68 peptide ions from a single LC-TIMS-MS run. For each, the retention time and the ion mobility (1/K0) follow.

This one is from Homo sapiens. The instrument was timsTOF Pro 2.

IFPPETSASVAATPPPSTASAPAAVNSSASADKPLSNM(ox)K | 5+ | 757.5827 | 65.9 min | 1.063
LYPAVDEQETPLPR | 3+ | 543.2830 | 62.9 min | 0.898
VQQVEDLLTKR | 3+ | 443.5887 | 52.8 min | 0.760
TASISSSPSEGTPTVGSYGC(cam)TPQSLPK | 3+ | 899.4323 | 61.3 min | 0.997
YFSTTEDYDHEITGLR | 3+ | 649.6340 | 62.7 min | 0.953
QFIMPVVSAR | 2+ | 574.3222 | 68.3 min | 0.918
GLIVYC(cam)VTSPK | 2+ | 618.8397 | 62.2 min | 0.992
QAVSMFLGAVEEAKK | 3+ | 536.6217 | 68.4 min | 0.893
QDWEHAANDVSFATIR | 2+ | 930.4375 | 68.2 min | 1.138
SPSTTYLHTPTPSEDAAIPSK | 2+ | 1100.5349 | 57.0 min | 1.263
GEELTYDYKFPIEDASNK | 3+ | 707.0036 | 68.9 min | 0.895
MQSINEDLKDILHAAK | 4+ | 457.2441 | 73.7 min | 0.790
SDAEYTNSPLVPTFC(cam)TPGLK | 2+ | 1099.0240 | 81.2 min | 1.224
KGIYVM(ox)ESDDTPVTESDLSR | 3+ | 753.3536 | 56.7 min | 0.952
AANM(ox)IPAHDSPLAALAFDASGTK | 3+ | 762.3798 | 76.0 min | 1.052
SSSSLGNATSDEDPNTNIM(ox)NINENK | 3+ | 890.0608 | 53.9 min | 1.012
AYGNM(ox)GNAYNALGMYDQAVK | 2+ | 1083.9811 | 68.8 min | 1.246
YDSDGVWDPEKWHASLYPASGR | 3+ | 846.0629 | 76.0 min | 0.993
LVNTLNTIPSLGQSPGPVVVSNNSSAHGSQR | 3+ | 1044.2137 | 73.1 min | 1.075
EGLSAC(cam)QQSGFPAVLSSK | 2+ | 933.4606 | 68.4 min | 1.150
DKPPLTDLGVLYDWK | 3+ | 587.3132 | 87.6 min | 0.812
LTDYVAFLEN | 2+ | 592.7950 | 87.0 min | 0.913
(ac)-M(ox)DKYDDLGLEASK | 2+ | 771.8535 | 57.3 min | 1.057
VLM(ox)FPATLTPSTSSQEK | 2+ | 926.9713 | 71.8 min | 1.143
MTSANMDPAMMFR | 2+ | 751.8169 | 72.7 min | 1.026
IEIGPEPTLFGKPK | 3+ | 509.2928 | 66.6 min | 0.890
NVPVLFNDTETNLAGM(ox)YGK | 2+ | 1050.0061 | 78.6 min | 1.214
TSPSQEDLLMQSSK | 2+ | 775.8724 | 52.1 min | 1.034
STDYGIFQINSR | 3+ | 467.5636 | 67.5 min | 0.812
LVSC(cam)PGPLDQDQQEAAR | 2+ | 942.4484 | 50.3 min | 1.135
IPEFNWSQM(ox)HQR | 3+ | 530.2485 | 54.7 min | 0.816
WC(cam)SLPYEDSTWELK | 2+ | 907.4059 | 80.6 min | 1.126
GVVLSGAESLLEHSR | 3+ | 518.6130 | 68.0 min | 0.857
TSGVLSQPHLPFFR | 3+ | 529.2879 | 75.9 min | 0.858
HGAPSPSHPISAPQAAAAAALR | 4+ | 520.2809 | 49.7 min | 0.925
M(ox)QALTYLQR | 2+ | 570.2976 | 49.3 min | 0.931
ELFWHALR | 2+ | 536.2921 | 62.3 min | 0.896
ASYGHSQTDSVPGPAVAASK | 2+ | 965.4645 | 38.6 min | 1.166
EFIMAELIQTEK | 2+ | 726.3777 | 85.3 min | 1.029
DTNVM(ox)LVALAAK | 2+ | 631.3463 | 65.7 min | 0.973
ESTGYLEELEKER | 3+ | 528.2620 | 57.8 min | 0.870
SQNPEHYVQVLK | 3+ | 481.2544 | 49.0 min | 0.794
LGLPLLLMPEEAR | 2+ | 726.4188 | 96.5 min | 1.012
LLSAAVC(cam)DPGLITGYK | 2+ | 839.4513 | 75.7 min | 1.113
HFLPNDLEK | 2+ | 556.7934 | 47.4 min | 0.922
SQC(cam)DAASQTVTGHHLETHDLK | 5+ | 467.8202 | 36.8 min | 0.810
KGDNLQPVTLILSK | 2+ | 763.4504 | 68.3 min | 1.059
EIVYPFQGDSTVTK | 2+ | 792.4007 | 65.7 min | 1.059
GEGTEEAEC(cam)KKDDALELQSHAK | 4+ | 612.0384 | 34.2 min | 0.918
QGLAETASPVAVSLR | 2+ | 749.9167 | 64.2 min | 1.041
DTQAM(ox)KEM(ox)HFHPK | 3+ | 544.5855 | 34.0 min | 0.847
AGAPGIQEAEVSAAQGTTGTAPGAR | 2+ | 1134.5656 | 56.8 min | 1.220
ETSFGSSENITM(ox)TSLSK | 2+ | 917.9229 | 56.7 min | 1.132
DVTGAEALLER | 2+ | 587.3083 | 64.8 min | 0.915
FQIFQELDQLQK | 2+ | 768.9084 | 86.9 min | 1.033
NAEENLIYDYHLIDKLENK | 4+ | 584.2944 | 79.2 min | 0.831
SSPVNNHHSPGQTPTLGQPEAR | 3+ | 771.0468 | 33.6 min | 0.961
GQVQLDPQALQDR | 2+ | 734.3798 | 57.3 min | 1.012
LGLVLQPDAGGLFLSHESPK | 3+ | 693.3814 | 84.0 min | 1.006
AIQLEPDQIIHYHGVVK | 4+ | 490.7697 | 68.0 min | 0.819
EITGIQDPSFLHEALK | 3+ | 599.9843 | 74.2 min | 0.896
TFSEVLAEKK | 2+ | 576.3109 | 40.6 min | 0.944
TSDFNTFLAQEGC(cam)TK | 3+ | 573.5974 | 65.2 min | 0.871
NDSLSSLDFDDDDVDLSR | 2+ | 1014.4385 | 78.6 min | 1.192
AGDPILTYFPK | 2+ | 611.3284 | 77.7 min | 0.888
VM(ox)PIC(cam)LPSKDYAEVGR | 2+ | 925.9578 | 59.7 min | 1.175
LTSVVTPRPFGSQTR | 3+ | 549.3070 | 52.6 min | 0.869
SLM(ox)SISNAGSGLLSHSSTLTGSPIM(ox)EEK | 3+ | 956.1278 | 73.4 min | 1.065